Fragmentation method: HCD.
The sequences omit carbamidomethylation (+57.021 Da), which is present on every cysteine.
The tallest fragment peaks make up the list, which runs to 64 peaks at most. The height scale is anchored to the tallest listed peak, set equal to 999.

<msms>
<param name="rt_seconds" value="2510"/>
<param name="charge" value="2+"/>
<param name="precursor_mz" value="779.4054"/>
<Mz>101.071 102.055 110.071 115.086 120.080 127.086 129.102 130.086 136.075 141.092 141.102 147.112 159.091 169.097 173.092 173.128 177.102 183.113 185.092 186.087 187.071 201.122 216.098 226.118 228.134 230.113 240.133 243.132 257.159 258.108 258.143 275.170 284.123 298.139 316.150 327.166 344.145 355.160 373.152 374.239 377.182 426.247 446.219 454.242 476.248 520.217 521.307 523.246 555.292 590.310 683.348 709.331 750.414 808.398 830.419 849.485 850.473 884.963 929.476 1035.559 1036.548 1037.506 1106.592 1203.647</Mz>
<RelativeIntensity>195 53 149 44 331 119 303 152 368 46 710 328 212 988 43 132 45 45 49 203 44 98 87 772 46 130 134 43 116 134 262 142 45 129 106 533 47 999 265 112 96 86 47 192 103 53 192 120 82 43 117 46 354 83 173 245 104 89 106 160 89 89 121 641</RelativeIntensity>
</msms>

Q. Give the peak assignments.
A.
- y(1), 147.112
- y(2), 275.170
- y(3), 374.239
- y(4), 521.307
- y(6), 750.414
- y(7), 849.485
- y(8), 1035.559
- y(9), 1106.592
- y(10), 1203.647
- b(2), 169.097
- b(3), 226.118
- b(4), 355.160
- b(6), 523.246
- b(7), 709.331
- b(8), 808.398
- b(10), 1037.506
- y(1)-H2O, 129.102
- y(1)-NH3, 130.086
- y(2)-H2O, 257.159
- y(2)-NH3, 258.143
- a(2), 141.102
- a(4), 327.166
- VT-CO internal, 173.128
- VT-H2O internal, 183.113
- GE internal, 187.071
- VT internal, 201.122
- VQ internal, 228.134
- TQ internal, 230.113
- AGE internal, 258.108
- GEP internal, 284.123
- EPA internal, 298.139
- TQF internal, 377.182
- PAWV internal, 454.242
- VTQF internal, 476.248
- PAWVT internal, 555.292
- PAWVTQ internal, 683.348
- immonium Q, 101.071
- immonium E, 102.055
- immonium F, 120.080
- immonium W, 159.091

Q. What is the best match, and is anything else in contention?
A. PAGEPAWVTQFVQK (confidence 0.99)

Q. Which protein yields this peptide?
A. ATP-dependent DNA helicase DDX11 (DDX11, Q96FC9), residues 107 to 120 (shared; other genes: 2).

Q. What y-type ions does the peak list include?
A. y1, y2, y3, y4, y6, y7, y8, y9 and y10.